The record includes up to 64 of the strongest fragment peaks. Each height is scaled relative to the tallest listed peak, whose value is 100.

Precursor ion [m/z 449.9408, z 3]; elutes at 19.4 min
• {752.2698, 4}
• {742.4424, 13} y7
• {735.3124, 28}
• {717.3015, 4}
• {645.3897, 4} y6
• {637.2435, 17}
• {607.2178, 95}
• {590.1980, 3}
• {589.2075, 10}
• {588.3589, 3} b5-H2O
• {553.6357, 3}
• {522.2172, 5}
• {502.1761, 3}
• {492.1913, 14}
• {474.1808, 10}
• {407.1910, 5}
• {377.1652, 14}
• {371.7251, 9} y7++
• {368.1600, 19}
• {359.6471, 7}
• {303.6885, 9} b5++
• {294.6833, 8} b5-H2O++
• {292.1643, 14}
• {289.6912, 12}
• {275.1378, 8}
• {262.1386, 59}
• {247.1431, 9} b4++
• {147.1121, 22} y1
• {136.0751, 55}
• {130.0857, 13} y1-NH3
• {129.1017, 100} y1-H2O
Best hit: HLNKLPANITVK [good]
PTMs: none; Share of listed intensity explained: 33%; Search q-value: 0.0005; From protein: Conserved transmembrane protein (MSMEI_4186, I7FPJ5); Location: 197-208; Protein's organism: Mycolicibacterium smegmatis; Precursor neutral mass: 1346.801 Da; Residues the ladder does not order: H1-K4, A7-V11
Another precursor seems to contribute: TTDFGDDK, charge 2, m/z 449.69; its peaks: y2 262.1386, y3 377.1652, b5 522.2172, b6 637.2435, b7 752.2698

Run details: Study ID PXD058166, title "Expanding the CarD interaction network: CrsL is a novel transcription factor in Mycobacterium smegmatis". Taxon: Mycolicibacterium smegmatis. Sample details: material: cells; genotype: CarD-FLAG; treatment: anhydrotetracycline induction; dose: 1 ng/mL anhydrotetracycline; time: stationary phase (24 h); medium: Middlebrook 7H9 with 0.2% glycerol and 0.05% Tween 80; extract: anti-FLAG immunoprecipitation eluate. Digestion was done with trypsin. The measurements used Orbitrap Fusion Lumos as the mass spectrometer and HCD for fragmentation.